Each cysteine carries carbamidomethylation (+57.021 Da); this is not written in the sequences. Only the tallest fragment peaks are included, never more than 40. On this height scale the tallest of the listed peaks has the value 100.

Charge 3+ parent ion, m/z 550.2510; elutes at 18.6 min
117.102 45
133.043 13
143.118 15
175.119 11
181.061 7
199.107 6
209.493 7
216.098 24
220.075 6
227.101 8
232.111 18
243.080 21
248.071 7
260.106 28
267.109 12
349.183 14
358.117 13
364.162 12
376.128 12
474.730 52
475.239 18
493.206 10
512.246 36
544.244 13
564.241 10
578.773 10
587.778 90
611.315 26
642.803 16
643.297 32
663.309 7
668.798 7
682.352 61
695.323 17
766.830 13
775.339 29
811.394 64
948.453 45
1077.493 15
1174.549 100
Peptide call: VCSQPEHEAVYSSR
Match probability: 99%
PTMs: only the fixed ones; Formula: C68H105N21O25S; Precursor mass error: +0.0 ppm; Bond coverage: 11 of 13; Measured neutral mass: 1647.731 Da
Fragment annotation: imm C(cam) at 133.043, y1 at 175.119, internal PE-CO at 199.107, internal SQ at 216.098, internal CS-CO at 220.075, internal PE at 227.101, a2 at 232.111, internal CS at 248.071, b2 at 260.106, internal EH at 267.109, y3 at 349.183, internal CSQ-H2O at 358.117, internal PEH at 364.162, internal CSQ at 376.128, y8²⁺ at 474.730, internal PEHE at 493.206, y4 at 512.246, precursor-H2O³⁺ at 544.244, internal PEHEA at 564.241, y10-H2O²⁺ at 578.773, y10²⁺ at 587.778, y5 at 611.315, y11-H2O²⁺ at 642.803, y11-NH3²⁺ at 643.297, internal PEHEAV at 663.309, y6 at 682.352, y12²⁺ at 695.323, y13-NH3²⁺ at 766.830, y13²⁺ at 775.339, y7 at 811.394, y8 at 948.453, y9 at 1077.493, y10 at 1174.549

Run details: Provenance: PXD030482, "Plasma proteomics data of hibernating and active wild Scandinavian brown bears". Material from Ursus arctos arctos was analysed. Conditions of this sample: material: blood plasma (EDTA); extract: 50K MWCO filter permeate. The digestion used trypsin. MS2 spectra: HCD, acquired on Q Exactive HF.